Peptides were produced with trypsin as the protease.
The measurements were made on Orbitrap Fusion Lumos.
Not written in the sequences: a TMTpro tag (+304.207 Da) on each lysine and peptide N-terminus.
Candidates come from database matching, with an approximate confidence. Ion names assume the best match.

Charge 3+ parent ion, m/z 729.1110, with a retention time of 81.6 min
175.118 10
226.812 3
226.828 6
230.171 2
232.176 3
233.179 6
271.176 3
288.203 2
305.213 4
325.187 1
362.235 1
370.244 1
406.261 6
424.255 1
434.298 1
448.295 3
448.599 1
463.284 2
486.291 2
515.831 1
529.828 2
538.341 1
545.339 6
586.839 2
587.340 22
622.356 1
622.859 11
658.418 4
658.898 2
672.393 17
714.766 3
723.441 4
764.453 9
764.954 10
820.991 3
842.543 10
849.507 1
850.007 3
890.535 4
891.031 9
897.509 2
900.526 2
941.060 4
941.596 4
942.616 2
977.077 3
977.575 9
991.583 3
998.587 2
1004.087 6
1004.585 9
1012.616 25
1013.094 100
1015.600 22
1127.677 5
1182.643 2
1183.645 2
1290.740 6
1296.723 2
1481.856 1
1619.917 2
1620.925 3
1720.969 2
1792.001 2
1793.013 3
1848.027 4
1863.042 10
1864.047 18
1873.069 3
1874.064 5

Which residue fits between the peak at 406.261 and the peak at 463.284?
Here the gap is 57.023, a match for glycine (G) with its residue mass of 57.021.

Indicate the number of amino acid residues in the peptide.
The peptide has 15 residues.

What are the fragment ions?
y1+ at 175.118, y2+ at 288.203, y5+ at 545.339, y6+ at 658.418, y8+ at 842.543, y11+ at 1127.677, y12+ at 1290.740, y14++ at 890.535, b1+ at 406.261, b2+ at 463.284, b3++ at 448.295, b4++ at 529.828, b5++ at 587.340, b6++ at 622.859, b7++ at 672.393, b9++ at 764.453, b10++ at 820.991, b11++ at 849.507, y2-NH3+ at 271.176, y3-NH3+ at 370.244, b12-H2O++ at 891.031, p-NH3+++ at 723.441, intact tag at 305.213, b9++ iso1 at 764.954

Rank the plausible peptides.
TGKYDAVIALGTVIR
ID confidence: 99%

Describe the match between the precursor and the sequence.
With a calculated m/z of 729.1115, the error comes to -0.7 ppm.

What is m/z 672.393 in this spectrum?
Ion: b7++. m/z: 672.393. Corresponds to the first 7 residues (TGKYDAV), charge 2+.

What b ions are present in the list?
b1, b2, b3, b4, b5, b6, b7, b9, b10 and b11.

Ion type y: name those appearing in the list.
y1, y2, y5, y6, y8, y11, y12 and y14.